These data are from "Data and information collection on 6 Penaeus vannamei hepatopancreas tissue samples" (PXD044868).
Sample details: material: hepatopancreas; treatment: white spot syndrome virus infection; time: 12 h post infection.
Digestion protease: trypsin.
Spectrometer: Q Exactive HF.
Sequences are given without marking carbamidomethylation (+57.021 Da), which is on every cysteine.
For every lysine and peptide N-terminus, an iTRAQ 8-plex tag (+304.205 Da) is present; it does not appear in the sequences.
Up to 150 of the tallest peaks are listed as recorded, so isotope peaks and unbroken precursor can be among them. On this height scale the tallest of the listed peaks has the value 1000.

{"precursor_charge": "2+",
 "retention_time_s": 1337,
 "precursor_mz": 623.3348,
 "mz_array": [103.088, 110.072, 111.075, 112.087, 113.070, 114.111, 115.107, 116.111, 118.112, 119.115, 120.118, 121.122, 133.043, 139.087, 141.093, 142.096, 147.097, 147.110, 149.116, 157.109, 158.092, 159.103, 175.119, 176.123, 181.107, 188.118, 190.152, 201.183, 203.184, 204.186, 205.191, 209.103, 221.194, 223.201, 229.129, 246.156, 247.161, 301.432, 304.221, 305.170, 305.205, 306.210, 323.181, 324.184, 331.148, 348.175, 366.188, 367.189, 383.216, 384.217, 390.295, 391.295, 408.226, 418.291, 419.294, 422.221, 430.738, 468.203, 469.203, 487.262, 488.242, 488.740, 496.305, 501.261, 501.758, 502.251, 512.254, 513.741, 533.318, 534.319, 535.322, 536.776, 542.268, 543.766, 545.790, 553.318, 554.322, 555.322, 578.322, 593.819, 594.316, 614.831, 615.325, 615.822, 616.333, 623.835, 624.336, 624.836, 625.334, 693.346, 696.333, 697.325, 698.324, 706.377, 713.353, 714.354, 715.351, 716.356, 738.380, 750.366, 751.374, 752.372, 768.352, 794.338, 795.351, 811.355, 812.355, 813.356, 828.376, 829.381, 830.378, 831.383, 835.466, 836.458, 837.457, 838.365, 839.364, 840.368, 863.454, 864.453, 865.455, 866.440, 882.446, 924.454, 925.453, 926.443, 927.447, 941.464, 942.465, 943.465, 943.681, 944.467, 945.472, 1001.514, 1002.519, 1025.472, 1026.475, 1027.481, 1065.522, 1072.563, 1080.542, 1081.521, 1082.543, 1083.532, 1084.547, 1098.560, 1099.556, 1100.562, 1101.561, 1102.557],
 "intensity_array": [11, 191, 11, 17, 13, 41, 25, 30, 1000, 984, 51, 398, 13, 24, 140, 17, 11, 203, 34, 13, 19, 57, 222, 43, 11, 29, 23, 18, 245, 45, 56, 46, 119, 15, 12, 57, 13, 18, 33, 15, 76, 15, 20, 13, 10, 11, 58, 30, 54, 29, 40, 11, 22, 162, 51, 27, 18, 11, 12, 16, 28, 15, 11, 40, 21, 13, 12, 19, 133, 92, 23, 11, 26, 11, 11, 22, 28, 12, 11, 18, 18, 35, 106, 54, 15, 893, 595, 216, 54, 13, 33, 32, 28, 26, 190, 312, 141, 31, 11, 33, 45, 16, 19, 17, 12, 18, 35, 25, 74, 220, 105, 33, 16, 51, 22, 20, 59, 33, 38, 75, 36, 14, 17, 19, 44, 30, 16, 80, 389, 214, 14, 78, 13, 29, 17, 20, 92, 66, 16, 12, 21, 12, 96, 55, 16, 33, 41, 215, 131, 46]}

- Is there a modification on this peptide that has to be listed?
  No modifications to list.

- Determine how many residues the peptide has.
  8 residues long.

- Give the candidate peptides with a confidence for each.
  IDCGIHAR
P(correct): 0.99

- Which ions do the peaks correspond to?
  - imm(H), 110.07
- imm(H) M+1, 111.08
- imm(R-NH3), 112.09
- reporter ion, 114.11
- reporter ion, 115.11
- reporter ion, 116.11
- reporter ion, 118.11
- reporter ion, 119.12
- reporter ion, 120.12
- reporter ion, 121.12
- imm(C(cam)), 133.04
- y1-H2O, 157.11
- y1-NH3, 158.09
- y1, 175.12
- y1 M+1, 176.12
- y2-NH3, 229.13
- y2, 246.16
- y2 M+1, 247.16
- y3-NH3, 366.19
- y3-NH3 M+1, 367.19
- y3, 383.22
- y3 M+1, 384.22
- a1, 390.30
- a1 M+1, 391.30
- b1, 418.29
- b1 M+1, 419.29
- CGIH internal, 468.20
- y4, 496.31
- b2, 533.32
- b2 M+1, 534.32
- b2 M+2, 535.32
- y5, 553.32
- precursor-NH3(2+), 614.83
- b3, 693.35
- y6-NH3, 696.33
- y6, 713.35
- b4, 750.37
- y7-NH3, 811.36
- y7, 828.38
- a5, 835.47
- b5, 863.45

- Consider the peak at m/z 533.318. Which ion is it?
  For m/z 533.318, the assignment is b2: the first 2 residues (ID), charge 1+.

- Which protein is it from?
  Putative carboxypeptidase A1-like (C7M84_005109, A0A3R7QEK8), residues 279 to 286; number of other genes with the same peptide: 2.

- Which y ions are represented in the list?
  y1, y2, y3, y4, y5, y6 and y7.

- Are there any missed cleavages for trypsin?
  There are none.